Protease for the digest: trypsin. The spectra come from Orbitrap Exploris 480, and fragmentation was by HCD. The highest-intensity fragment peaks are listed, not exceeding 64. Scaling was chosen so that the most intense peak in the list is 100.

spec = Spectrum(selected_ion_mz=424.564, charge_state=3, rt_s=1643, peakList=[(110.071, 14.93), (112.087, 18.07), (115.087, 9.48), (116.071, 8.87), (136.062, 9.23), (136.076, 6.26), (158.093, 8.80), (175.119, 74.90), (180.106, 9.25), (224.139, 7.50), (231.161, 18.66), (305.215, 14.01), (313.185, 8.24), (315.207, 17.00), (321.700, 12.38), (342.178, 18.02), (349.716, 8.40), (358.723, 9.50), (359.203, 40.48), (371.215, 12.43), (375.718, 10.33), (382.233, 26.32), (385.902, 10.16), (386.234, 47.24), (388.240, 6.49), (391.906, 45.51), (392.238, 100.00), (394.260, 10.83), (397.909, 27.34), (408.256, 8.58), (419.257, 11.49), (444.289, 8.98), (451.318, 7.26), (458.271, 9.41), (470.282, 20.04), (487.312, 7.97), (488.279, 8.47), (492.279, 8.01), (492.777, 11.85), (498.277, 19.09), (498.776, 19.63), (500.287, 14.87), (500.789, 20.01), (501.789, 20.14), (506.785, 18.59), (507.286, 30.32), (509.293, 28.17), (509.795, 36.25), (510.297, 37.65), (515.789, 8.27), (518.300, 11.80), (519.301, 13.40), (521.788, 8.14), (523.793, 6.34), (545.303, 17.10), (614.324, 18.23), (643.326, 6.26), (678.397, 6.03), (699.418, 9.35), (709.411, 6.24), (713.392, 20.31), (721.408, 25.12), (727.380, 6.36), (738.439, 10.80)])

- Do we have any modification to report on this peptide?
  Affirmative: a TMTpro tag on the N-terminus and phosphorylation on S3.

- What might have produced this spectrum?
  (tmtpro)-RVS(ph)SVPSR (99%)

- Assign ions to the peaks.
  112.09	imm R-NH3
158.09	y1-NH3
175.12	y1
180.11	y3++
231.16	b1++
305.22	intact tag
315.21	b3-H3PO4++
342.18	y3-NH3
358.72	b4-H3PO4++
359.20	y3
391.91	precursor-H3PO4+++
408.26	b5-H3PO4++
458.27	y4
545.30	y5
614.32	y6-H3PO4
713.39	y7-H3PO4
727.38	b3

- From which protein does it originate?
  Plakophilin-4 (PKP4, Q99569), residues 211 to 218.

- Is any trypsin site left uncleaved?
  1 missed: after R1.

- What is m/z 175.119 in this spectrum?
  The ion y1 gives the peak at m/z 175.119; it corresponds to the last residue (R), charge 1+.